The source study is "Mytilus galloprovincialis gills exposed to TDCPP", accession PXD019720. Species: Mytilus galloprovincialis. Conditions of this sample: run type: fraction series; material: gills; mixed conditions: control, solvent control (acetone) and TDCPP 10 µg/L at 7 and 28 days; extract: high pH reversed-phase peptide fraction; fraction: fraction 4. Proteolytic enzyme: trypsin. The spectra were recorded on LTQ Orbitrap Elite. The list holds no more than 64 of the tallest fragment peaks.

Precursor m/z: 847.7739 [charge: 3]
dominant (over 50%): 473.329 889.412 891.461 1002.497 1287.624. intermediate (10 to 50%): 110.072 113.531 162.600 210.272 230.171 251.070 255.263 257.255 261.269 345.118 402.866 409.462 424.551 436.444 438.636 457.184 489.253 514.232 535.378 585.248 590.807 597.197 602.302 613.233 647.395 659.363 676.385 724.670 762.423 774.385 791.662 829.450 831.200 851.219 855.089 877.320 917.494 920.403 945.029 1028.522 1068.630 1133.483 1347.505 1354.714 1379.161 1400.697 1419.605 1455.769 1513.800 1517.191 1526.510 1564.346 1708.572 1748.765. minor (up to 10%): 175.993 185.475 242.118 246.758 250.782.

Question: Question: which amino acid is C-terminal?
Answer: That is lysine (K).

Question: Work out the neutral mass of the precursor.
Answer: A neutral mass of 2540.300 Da follows from (m/z − 1.00728) × 3.

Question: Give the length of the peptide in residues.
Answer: Its length is 20 residues.

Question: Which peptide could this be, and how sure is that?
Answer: [+229.1629]-GSDGLDDLLGDLLHEDSSPK[+229.1629] (prob. 0.99)

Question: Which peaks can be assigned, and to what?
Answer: 473.329 -> y2, 647.395 -> y4, 762.423 -> y5, 891.461 -> y6, 1028.522 -> y7, 489.253 -> b3, 659.363 -> b5, 774.385 -> b6, 889.412 -> b7, 1002.497 -> b8, 1287.624 -> b11, 1400.697 -> b12, 1513.800 -> b13, 110.072 -> immonium H, 230.171 -> cleaved tag

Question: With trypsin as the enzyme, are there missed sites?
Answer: Zero missed sites.

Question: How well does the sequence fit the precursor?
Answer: The calculated value is m/z 847.7743, and the resulting error is -0.5 ppm.